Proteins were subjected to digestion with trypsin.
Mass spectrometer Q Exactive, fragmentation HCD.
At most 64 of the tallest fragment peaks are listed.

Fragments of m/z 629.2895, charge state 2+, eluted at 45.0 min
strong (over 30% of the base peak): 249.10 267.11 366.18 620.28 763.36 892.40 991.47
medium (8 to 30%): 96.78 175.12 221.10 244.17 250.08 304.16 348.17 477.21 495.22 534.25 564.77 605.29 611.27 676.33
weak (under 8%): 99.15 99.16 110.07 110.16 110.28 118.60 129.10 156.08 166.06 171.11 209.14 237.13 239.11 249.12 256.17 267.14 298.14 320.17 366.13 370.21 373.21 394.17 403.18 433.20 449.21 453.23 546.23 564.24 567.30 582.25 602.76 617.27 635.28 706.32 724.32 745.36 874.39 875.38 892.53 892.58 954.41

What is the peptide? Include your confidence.
EHGESLATEER (high)

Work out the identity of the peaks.
b2 267.11 | b2-H2O 249.10 | y9 991.47 | p-H2O(2+) 620.28 | y10(2+) 564.77 | y2 304.16 | y5 605.29 | y1 175.12 | y4 534.25 | immonium H 110.07 | a2 239.11 | b6-H2O 635.28 | y3 433.20 | b7 724.32 | b7-H2O 706.32 | internal SLAT 373.21

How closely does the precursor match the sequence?
Calculated m/z: 629.2889; error: +0.9 ppm.